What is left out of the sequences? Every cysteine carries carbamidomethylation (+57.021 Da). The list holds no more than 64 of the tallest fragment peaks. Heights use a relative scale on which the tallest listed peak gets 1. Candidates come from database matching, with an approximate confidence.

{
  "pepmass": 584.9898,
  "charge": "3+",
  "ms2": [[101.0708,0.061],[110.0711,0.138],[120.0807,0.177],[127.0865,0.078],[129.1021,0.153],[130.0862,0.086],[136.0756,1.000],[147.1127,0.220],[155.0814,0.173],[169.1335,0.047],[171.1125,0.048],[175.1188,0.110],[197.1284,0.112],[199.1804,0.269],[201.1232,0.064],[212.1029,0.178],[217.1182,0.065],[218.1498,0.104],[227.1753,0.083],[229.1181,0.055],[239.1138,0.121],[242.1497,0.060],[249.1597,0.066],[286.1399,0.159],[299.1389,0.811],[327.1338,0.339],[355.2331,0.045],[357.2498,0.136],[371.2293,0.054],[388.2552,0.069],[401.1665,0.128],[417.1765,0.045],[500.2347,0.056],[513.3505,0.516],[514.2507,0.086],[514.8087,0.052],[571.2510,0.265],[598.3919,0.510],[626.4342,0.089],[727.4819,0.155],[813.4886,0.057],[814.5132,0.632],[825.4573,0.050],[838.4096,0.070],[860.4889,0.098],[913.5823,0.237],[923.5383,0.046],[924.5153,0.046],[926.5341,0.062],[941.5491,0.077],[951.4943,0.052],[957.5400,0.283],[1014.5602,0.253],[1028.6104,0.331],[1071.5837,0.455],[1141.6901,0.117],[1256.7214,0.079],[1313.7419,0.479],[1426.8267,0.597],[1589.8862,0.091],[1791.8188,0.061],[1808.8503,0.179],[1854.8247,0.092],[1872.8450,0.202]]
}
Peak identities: no assignments
Candidate peptides: unknown
Measured neutral mass: 1751.948 Da

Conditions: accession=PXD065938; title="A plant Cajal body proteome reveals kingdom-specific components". Sample: Nicotiana benthamiana. The digest was prepared with trypsin. Where isotope peaks gave a fragment's charge, it was converted to its singly charged m/z.